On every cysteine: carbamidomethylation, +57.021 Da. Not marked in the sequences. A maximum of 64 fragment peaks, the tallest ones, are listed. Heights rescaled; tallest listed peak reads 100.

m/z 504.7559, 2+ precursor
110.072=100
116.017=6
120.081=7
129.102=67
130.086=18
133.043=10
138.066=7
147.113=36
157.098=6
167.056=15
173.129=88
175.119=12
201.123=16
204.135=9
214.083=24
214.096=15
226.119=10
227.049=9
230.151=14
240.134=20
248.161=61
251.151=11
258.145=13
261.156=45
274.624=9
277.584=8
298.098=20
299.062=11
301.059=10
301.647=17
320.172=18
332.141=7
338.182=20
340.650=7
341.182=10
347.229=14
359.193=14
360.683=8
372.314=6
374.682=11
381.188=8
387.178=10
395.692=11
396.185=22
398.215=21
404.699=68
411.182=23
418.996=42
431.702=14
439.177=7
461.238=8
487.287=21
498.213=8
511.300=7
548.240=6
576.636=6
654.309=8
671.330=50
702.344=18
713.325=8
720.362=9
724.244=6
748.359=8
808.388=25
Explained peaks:
| m/z | ion |
|---|---|
| 110.072 | Imm-H |
| 173.129 | a2+ |
| 404.699 | y6++ |
| 129.102 | y1-H2O+ |
| 671.330 | y5+ |
| 261.156 | y2+ |
| 147.113 | y1+ |
| 808.388 | y6+ |
| 411.182 | int LHC |
| 396.185 | y6-NH3++ |
| 398.215 | y3+ |
| 338.182 | b3+ |
| 298.098 | int HC |
| 130.086 | y1-NH3+ |
| 320.172 | b3-H2O+ |
| 201.123 | b2+ |
| 431.702 | b7++ |
| 374.682 | b6++ |
| 251.151 | int LH |
| 133.043 | Imm-C(cam) |
| 720.362 | a6+ |
| 498.213 | b4+ |
| 654.309 | y5-NH3+ |
| 461.238 | y7++ |
| 381.188 | y3-NH3+ |
| 748.359 | b6+ |
| 511.300 | y4+ |
| 548.240 | int HCLH |
Peptide call: SLHCLHNK
Est. probability: 0.99
Modifications: only the fixed ones
Elemental formula: C42H69N15O12S
Monoisotopic mass: 1007.4971 Da
Precursor mass error: +0.2 ppm
Bonds covered: 7 of 7
Order taken from the database: none

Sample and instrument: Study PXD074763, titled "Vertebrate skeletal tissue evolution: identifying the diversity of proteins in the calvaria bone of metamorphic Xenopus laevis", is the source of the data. The material is from Xenopus laevis. Stage NF60 calvaria cleaned with collagenase/trypsin and dried, chondroitinase-treated, then extracted sequentially with 4 M guanidine (E1) and 0.5 M EDTA (E2). SP3 cleanup and trypsin digestion, reversed-phase nanoLC on UltiMate 3000 with Q Exactive HF-X, HCD. Sample details: material: calvaria bone (frontoparietal); time: stage NF60 (metamorphic tadpole). Peptides were generated by digestion with trypsin. The peptide ions were fragmented by HCD; the mass spectrometer was Q Exactive HF-X.